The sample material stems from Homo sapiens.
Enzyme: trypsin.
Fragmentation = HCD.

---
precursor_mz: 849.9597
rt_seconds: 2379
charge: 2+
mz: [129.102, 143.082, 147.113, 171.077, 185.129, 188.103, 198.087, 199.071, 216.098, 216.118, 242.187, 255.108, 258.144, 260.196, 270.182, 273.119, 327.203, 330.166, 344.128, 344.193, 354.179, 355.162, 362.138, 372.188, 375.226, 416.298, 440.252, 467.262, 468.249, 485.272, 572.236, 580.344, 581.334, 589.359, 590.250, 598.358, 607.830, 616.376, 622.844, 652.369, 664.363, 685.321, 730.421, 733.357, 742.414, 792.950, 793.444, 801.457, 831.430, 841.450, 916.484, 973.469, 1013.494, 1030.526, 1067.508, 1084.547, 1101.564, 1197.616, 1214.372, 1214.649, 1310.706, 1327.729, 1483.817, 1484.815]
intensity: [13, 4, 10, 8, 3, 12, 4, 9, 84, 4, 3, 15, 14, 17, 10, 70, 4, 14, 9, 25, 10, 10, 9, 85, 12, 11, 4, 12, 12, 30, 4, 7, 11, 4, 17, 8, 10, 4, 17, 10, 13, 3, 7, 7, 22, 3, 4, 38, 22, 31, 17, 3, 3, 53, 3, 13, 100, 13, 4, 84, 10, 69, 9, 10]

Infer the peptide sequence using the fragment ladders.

Precursor (2+) at m/z 849.9597: neutral mass 1697.905 Da.

y series, C-terminal residue first, counted from water plus a proton (19.018):
y1 147.113: +128.095 = K
y2 260.196: +113.083 = L/I
y3 416.298: +156.102 = R
y5 616.376: +200.078 = maybe A + E; order not shown
y6 730.421: +114.045 = N
y7 801.457: +71.036 = A
y8 916.484: +115.027 = D
y9 1030.526: +114.042 = N
y10 1101.564: +71.038 = A
y11 1214.649: +113.085 = L/I
y12 1327.729: +113.080 = L/I
y(n) 1483.817: +156.088 = maybe R, or G + V; order not shown
MH+ - last y ion: 215.10 = maybe N + T, or Q + S; order not shown

Stepping through the b ions from the N-terminus, beginning from a proton (1.007):
b2 216.098: +215.091 = maybe N + T, or Q + S; order not shown
b3 273.119: +57.021 = G
b4 372.188: +99.069 = V
b5 485.272: +113.084 = L/I
b6 598.358: +113.086 = L/I

So far the sequence reads <215.091>GVLLANDAN<200.078>RLK, with masses in place of the unread parts. I and L are not distinguished.

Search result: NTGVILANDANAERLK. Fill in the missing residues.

The gap of 215.091 is NT, calculated 215.091.
The gap of 200.078 is AE, calculated 200.080.
Its calculated mass is 1697.906 Da, and the precursor gives 1697.905.

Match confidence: 0.99
Peak assignments:
129.102  y1-H2O
147.113  y1
185.129  internal-LA
188.103  a2
198.087  b2-H2O
199.071  b2-NH3
216.098  b2
242.187  y2-H2O
255.108  b3-H2O
258.144  internal-TGV
260.196  y2
270.182  internal-GVI
273.119  b3
344.193  a4
354.179  b4-H2O
355.162  b4-NH3
372.188  b4
416.298  y3
467.262  b5-H2O
468.249  b5-NH3
485.272  b5
580.344  b6-H2O
581.334  b6-NH3
598.358  b6
607.830  y11 2+
616.376  y5
652.369  b7-NH3
664.363  y12 2+
730.421  y6
742.414  y14 2+
801.457  y7
841.450  parent-NH3 2+
916.484  y8
1013.494  y9-NH3
1030.526  y9
1084.547  y10-NH3
1101.564  y10
1197.616  y11-NH3
1214.649  y11
1310.706  y12-NH3
1327.729  y12
1483.817  y14
1484.815  y14 M+1